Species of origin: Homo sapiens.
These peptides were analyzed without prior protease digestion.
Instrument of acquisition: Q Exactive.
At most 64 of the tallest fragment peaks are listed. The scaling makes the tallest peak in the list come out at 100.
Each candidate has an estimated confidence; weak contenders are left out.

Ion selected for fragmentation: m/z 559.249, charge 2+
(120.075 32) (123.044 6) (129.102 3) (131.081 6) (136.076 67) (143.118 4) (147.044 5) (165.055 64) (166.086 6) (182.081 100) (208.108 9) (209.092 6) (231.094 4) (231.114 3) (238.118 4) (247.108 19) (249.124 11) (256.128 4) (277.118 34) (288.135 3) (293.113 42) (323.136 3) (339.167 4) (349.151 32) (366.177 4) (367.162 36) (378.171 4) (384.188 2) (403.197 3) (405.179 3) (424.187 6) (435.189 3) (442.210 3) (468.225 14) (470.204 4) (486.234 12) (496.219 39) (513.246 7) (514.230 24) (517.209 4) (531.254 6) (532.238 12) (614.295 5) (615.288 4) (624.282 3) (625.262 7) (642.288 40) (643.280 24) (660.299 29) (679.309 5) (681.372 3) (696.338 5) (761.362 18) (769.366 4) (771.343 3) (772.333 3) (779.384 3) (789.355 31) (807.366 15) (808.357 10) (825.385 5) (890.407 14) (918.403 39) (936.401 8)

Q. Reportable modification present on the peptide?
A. No reportable modification.

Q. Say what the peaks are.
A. {"y1+ +Y": 182.081, "b4+": 384.188, "b5+ +F": 531.254, "b6+ +E": 660.299, "b7+ +F": 807.366, "b8+ +E": 936.401, "y2-H2O+": 293.113, "b2-H2O+": 208.108, "b2-NH3+": 209.092, "b4-H2O+": 366.177, "b4-NH3+": 367.162, "b5-H2O+": 513.246, "b5-NH3+": 514.230, "b6-H2O+": 642.288, "b7-H2O+": 789.355, "b8-H2O+": 918.403, "internal TF-H2O": 231.114, "internal PGT-H2O": 238.118, "internal TF": 249.124, "internal PGT": 256.128, "internal FE": 277.118, "internal PGTF": 403.197, "internal FEF": 424.187, "internal GTFE": 435.189, "internal PGTFE": 532.238, "internal PGTFEF": 679.309, "imm(Y)": 136.076}

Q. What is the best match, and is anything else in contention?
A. QPGTFEFEY
Estimated probability: 99%
Close rivals: none close

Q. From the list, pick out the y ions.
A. y1.

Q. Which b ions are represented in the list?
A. b4, b5, b6, b7 and b8.

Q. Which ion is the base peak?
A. Assignment for m/z 182.081: y1+, i.e. the last residue (Y), charge 1+.